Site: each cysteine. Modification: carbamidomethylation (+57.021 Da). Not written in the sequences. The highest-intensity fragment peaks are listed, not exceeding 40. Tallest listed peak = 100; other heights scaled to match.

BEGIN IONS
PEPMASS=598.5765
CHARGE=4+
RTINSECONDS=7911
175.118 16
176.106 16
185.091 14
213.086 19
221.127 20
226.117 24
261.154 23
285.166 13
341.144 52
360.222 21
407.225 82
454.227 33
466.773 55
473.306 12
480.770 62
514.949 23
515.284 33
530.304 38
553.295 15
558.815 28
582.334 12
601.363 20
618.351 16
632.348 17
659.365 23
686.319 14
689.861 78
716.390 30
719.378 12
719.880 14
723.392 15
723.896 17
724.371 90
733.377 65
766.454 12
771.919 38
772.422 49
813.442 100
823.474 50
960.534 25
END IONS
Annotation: y2 +NK (261.154), y3 +V (360.222), y4 +L (473.306), y5 +Q (601.363), y6 +D (716.390), y7 +P (813.442), y7^2+ (407.225), b3 +GAR (285.166), b6 +PLS (582.334), b8 +LA (766.454), b9 +G (823.474), b10 +H (960.534), b10^2+ (480.770), b11^2+ +V (530.304), b12^2+ +G (558.815), b13^2+ +F (632.348), b14^2+ +D (689.861), b15^2+ +S (733.377), b15-H2O^2+ (724.371), internal PD-CO (185.091), internal PD (213.086), internal PDQ (341.144), internal LPDQ (454.227), internal PDQLV (553.295)
Peptide: GARPLSLAGHVGFDSLPDQLVNK (prob. 99%)
Chemical formula: C106H171N31O32
Monoisotopic mass: 2390.2706 Da
Precursor error: +2.6 ppm
Explained intensity: 70%
Bond coverage: 16 of 22
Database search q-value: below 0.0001
Source protein: Septin (SEPTIN10, A0A671WNI0)
Residues: 36-58
Species: Sparus aurata
Residues the ladder does not order: G1-R3, P4-S6, L7-A8, N22-K23

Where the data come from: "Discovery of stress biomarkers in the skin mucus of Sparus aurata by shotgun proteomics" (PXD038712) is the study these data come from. The sample analysed here came from Sparus aurata. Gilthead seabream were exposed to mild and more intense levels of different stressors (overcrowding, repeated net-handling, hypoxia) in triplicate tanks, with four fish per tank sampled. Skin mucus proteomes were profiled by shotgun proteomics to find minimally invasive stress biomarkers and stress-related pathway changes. Sample details: material: skin mucus; treatment: repeated net-handling. Protease used: trypsin. The data come from Q Exactive.